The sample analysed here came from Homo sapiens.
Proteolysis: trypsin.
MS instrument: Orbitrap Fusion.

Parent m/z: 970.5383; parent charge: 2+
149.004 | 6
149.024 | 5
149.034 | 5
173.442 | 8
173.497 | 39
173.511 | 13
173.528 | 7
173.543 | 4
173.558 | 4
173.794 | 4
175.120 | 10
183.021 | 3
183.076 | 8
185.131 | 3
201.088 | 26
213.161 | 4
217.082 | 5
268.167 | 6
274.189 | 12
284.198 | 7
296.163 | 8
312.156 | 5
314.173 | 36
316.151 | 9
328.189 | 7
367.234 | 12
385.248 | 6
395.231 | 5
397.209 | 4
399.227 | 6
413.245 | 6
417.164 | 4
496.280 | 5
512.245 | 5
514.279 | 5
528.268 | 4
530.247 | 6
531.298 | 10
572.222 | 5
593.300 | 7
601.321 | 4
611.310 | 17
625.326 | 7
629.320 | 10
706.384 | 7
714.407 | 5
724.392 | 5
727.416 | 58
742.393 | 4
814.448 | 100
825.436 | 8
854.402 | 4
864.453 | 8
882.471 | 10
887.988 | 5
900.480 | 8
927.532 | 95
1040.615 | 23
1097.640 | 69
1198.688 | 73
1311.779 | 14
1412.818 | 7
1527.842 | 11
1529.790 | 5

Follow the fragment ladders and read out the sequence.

The uncharged mass of the precursor at m/z 970.5383 (2+) is 1939.062 Da.

y ions: C-terminus first, starting mass water plus a proton (19.018):
y1 175.120: +156.102 = R
y2 274.189: +99.069 = V
y4 531.298: +257.109 = maybe A + W, or E + Q; order not shown
y6 727.416: +196.118 = maybe P + V; order not shown
y7 814.448: +87.032 = S
y8 927.532: +113.084 = L/I
y9 1040.615: +113.083 = L/I
y10 1097.640: +57.025 = G
y11 1198.688: +101.048 = T
y12 1311.779: +113.091 = L/I
y13 1412.818: +101.039 = T
y14 1527.842: +115.024 = D
Going from the last y ion to the whole peptide (MH+): 412.23 = a gap, not read here

In the b series, reading runs from the N-terminus and begins at a proton (1.007):
b2 201.088: +200.081 = maybe A + E; order not shown
b3 314.173: +113.085 = L/I
b4 413.245: +99.072 = V
b5 528.268: +115.023 = D
b6 629.320: +101.052 = T
b7 742.393: +113.073 = L/I
b9 900.480: +158.087 = maybe A + S, or G + T; order not shown

Reading, N- to C-terminus: [gap 200.081]LVDTLTGLLS[gap 196.118][gap 257.109]VR (unresolved stretches are given as masses). Any L could be I.

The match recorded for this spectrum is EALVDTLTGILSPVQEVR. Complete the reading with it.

- EA: calculated 200.080, observed 200.081
- PV: calculated 196.121, observed 196.118
- QE: calculated 257.101, observed 257.109
Peptide mass: 1939.063 Da (calculated).

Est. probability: 99%
Peak annotations: 814.448 = y7, 927.532 = y8, 1198.688 = y11, 1097.640 = y10, 727.416 = y6, 314.173 = b3, 201.088 = b2, 1040.615 = y9, 611.310 = b6-H2O, 1311.779 = y12, 274.189 = y2, 1527.842 = y14, 175.120 = y1, 629.320 = b6, 882.471 = b9-H2O, 531.298 = y4, 316.151 = internal-VDT, 296.163 = b3-H2O, 825.436 = b8-H2O, 900.480 = b9, 183.076 = b2-H2O, 1412.818 = y13, 284.198 = internal-ALV, 328.189 = internal-LVD, 413.245 = b4, 385.248 = a4, 399.227 = internal-ALVD, 724.392 = b7-H2O, 714.407 = a7, 395.231 = b4-H2O, 217.082 = internal-DT, 213.161 = internal-LV, 601.321 = a6, 742.393 = b7, 528.268 = b5, 185.131 = internal-AL